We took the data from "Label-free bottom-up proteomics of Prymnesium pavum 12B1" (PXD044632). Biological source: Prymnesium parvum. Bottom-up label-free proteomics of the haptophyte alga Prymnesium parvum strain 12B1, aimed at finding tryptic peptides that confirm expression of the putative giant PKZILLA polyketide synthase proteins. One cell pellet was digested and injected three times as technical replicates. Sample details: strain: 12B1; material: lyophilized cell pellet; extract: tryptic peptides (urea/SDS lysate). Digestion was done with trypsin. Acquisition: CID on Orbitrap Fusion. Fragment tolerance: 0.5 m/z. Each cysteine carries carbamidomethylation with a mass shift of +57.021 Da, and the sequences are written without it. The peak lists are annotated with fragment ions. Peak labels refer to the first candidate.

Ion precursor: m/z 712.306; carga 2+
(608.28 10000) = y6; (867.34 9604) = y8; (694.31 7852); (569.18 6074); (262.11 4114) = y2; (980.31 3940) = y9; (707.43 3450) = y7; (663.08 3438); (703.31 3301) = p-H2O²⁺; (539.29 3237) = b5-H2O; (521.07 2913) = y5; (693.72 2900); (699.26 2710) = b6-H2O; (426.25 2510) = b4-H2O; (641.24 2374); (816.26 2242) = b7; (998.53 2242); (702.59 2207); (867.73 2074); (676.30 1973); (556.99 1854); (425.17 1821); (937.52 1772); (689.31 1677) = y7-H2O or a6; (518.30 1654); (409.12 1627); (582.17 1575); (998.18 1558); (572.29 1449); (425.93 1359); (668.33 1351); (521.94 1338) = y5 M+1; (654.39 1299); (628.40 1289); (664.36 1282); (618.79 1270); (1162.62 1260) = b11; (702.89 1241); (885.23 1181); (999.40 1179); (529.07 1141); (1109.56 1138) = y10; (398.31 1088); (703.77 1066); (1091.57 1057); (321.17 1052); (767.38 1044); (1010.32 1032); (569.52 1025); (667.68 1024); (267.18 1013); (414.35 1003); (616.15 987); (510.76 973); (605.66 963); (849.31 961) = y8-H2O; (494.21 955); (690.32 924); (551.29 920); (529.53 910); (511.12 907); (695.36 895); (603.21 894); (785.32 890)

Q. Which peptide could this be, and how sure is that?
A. EGQELCVSSGDSR (confidence 99%)

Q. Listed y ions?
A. y2, y5, y6, y7, y8, y9 and y10.

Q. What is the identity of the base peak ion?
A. m/z 608.28: y6, the last 6 residues (SSGDSR), charge 1+.

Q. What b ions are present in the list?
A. b7 and b11.

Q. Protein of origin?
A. Macrocin O-methyltransferase (AB1Y20_021817, A0AB34JMC7), residues 274 to 286.